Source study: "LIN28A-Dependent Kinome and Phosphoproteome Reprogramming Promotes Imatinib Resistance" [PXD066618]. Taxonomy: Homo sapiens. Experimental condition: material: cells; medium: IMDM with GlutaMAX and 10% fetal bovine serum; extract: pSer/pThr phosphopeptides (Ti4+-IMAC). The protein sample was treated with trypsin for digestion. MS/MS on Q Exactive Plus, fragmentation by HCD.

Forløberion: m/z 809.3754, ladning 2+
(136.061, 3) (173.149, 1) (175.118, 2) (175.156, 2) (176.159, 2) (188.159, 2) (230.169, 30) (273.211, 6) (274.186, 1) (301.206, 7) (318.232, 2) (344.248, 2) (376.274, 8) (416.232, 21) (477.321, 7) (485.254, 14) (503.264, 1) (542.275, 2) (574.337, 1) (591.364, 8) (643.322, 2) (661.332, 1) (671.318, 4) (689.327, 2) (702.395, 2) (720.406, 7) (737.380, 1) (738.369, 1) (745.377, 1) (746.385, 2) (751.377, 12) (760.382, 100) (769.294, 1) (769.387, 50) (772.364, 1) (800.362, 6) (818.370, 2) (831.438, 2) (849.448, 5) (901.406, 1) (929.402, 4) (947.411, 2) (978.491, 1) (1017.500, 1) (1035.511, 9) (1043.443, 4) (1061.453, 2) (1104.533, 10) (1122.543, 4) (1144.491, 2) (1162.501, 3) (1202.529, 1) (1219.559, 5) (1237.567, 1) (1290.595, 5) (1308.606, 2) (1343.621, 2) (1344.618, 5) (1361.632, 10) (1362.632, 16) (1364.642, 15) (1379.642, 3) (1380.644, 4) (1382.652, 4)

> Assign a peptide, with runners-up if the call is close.
[TMT6plex]-ADS[Phospho]GEEENTK[TMT6plex]
Posterior probability: 0.99

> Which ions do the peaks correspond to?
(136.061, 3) [?] (173.149, 1) [?] (175.118, 2) [?] (175.156, 2) [?] (176.159, 2) [?] (188.159, 2) [?] (230.169, 30) [intact tag] (273.211, 6) [a1] (274.186, 1) [?] (301.206, 7) [b1] (318.232, 2) [?] (344.248, 2) [?] (376.274, 8) [y1] (416.232, 21) [b2] (477.321, 7) [y2] (485.254, 14) [b3-H3PO4] (503.264, 1) [?] (542.275, 2) [b4-H3PO4] (574.337, 1) [y3-NH3] (591.364, 8) [y3] (643.322, 2) [?] (661.332, 1) [?] (671.318, 4) [b5-H3PO4] (689.327, 2) [?] (702.395, 2) [y4-H2O] (720.406, 7) [y4] (737.380, 1) [?] (738.369, 1) [?] (745.377, 1) [?] (746.385, 2) [?] (751.377, 12) [?] (760.382, 100) [p-H3PO4^2+] (769.294, 1) [b5] (769.387, 50) [?] (772.364, 1) [?] (800.362, 6) [p-H2O^2+] (818.370, 2) [?] (831.438, 2) [y5-H2O] (849.448, 5) [y5] (901.406, 1) [?] (929.402, 4) [b7-H3PO4] (947.411, 2) [?] (978.491, 1) [y6] (1017.500, 1) [y7-H2O] (1035.511, 9) [y7] (1043.443, 4) [b8-H3PO4] (1061.453, 2) [?] (1104.533, 10) [y8-H3PO4] (1122.543, 4) [?] (1144.491, 2) [b9-H3PO4] (1162.501, 3) [?] (1202.529, 1) [?] (1219.559, 5) [y9-H3PO4] (1237.567, 1) [?] (1290.595, 5) [?] (1308.606, 2) [?] (1343.621, 2) [?] (1344.618, 5) [?] (1361.632, 10) [?] (1362.632, 16) [?] (1364.642, 15) [?] (1379.642, 3) [?] (1380.644, 4) [?] (1382.652, 4) [?]

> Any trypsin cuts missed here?
No missed sites.

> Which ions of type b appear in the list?
b1, b2 and b5.